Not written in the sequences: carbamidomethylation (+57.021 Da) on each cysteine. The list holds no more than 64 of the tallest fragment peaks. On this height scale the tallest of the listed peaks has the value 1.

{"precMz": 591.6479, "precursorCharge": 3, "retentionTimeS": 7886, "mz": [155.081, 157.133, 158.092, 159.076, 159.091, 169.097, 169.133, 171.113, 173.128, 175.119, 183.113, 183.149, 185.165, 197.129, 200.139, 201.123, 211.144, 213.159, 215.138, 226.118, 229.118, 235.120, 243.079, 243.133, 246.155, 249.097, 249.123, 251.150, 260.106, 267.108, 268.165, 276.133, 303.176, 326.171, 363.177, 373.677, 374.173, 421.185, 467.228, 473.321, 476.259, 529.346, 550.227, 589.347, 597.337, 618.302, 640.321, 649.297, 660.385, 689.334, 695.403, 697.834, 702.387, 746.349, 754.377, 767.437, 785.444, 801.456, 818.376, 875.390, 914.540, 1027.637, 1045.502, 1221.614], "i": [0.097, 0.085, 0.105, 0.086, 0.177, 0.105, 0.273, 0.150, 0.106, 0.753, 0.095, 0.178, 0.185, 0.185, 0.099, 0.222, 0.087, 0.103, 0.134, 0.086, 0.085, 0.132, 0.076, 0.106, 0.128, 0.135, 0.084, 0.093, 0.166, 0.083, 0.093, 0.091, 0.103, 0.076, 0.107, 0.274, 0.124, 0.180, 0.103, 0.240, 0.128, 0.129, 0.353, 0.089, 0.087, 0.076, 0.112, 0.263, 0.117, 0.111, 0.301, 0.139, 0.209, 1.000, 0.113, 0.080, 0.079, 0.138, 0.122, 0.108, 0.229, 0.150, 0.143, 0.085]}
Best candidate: LSFGPLLGLEPVEMDR (99%)
Modifications: none
Molecular formula: C80H129N19O24S
Calculated mass: 1771.9179 Da
Mass error: +2.3 ppm
Intensity explained: 39%
Cleavages seen: 8 of 15
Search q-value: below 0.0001
Taxon: Ruegeria pomeroyi
Residues whose order the peaks leave open: L1-S2, F3-L7, G8-L9, M14-D15
Fragment annotation: 158.09 y1-NH3, 173.13 a2, 175.12 y1, 183.11 b2-H2O, 201.12 b2, 268.17 int. GPL, 326.17 int. EPV, 373.68 y6(2+), 421.19 y3, 550.23 y4, 597.34 b6-H2O, 649.30 y5, 746.35 y6, 767.44 b8-H2O, 875.39 y7, 1045.50 y9

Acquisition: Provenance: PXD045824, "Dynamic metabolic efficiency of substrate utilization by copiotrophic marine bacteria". Species in the dataset: Alteromonas macleodii and Ruegeria pomeroyi DSS-3. Experimental condition: strain: DSS-3; material: cells; medium: glucose + acetate. Enzymatic digestion was performed using trypsin. MS used: Orbitrap Fusion.